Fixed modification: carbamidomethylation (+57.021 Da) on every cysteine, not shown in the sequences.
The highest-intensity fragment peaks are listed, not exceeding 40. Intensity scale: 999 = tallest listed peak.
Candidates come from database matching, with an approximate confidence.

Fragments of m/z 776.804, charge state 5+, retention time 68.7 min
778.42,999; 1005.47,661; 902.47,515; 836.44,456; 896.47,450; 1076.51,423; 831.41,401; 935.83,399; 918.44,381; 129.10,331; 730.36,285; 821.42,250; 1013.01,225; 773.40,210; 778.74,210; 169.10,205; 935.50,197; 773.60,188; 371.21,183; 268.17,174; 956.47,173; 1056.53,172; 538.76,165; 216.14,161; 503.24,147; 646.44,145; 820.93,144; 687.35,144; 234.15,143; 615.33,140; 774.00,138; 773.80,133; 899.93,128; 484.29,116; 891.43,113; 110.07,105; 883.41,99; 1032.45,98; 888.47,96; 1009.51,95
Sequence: CGLDNTKQDDRPPLTSLLSKPAVPTVASSTDMLHSK
Conf.: strong, 90%
Runners-up: none
Modifications: only the fixed ones
Calculated mass: 3878.9506 Da
Backbone bonds with an ion: 17 of 35
Measured neutral mass: 3878.984 Da
Peak labels: 234.15 y2, 371.21 y3, 484.29 y4, 615.33 y5, 730.36 y6, 831.41 y7, 918.44 y8, 1005.47 y9, 503.24 y9^2+, 1076.51 y10, 538.76 y10^2+, 687.35 y13^2+, 820.93 y16^2+, 1032.45 b9, 899.93 b16^2+, 956.47 b17^2+, 1013.01 b18^2+, 1056.53 b19^2+, 836.44 b23^3+, 902.47 b25^3+, 935.50 b26^3+, 129.10 y1-H2O, 216.14 y2-H2O, 773.40 prec-NH3^5+, 169.10 internal-PA, 268.17 internal-PAV, 110.07 imm H, 773.60 prec-NH3^5+ iso1, 773.80 prec-NH3^5+ iso2, 774.00 prec-NH3^5+ iso3, 821.42 y16^2+ iso1, 935.83 b26^3+ iso1

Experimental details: Biological source: Homo sapiens. Experimental condition: extract: whole proteome; method: triplex SILAC (light/medium/heavy), basic reversed-phase fractionation, Q Exactive; silac mix: light DMSO, medium lenalidomide 1 uM, heavy lenalidomide 10 uM; fraction: 20. Protein digestion was performed with trypsin. Fragmentation: HCD.